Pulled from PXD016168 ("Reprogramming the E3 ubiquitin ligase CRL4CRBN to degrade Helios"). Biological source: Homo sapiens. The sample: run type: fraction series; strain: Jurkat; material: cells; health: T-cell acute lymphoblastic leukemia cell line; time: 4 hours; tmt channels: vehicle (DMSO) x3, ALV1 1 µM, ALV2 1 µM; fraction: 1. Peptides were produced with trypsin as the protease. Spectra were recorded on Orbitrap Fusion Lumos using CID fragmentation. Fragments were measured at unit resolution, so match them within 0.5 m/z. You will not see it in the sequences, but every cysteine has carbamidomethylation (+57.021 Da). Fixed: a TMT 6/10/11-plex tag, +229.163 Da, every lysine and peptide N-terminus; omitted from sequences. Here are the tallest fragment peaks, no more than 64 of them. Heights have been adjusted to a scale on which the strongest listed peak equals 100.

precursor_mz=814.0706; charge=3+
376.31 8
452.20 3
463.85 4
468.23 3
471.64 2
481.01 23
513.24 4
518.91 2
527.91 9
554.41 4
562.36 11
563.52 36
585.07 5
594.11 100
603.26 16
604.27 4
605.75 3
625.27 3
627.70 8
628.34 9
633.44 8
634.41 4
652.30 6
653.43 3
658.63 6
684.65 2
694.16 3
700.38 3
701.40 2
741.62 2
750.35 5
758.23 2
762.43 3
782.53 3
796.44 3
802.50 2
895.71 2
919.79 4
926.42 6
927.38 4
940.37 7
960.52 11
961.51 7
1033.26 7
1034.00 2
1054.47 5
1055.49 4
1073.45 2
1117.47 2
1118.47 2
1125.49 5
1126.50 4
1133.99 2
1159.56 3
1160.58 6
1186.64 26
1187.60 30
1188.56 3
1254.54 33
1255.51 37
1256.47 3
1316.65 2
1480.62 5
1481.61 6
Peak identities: 594.11 -> y8++, 563.52 -> b8++, 1254.54 -> b9, 1186.64 -> y8, 481.01 -> y6++, 603.26 -> b3, 960.52 -> y6, 562.36 -> y2, 527.91 -> b7++, 633.44 -> y3, 376.31 -> y1, 961.51 -> y6 M+1, 926.42 -> b6, 1480.62 -> b11, 1054.47 -> b7, 1125.49 -> b8, 604.27 -> b3 M+1, 1126.50 -> b8 M+1, 1055.49 -> b7 M+1, 634.41 -> y3 M+1, 927.38 -> b6 M+1, 700.38 -> b4, 762.43 -> y4, 701.40 -> b4 M+1
Call: EDEPPEQAEPEPTEAWK
Confidence: very strong
Modified residues: only the fixed ones
Elemental formula: C102[13C]8H164N22[15N]2O38
Theoretical neutral mass: 2439.1847 Da
Precursor mass error: +2.1 ppm
Intensity explained: 62%
Cleavages seen: 11 of 16
From protein: Protein 4.1 (EPB41, P11171)
Species: Homo sapiens
Measured neutral mass: 2439.190 Da
Order taken from the database: E1-E3, P5-E6, P10-E11, P12-T13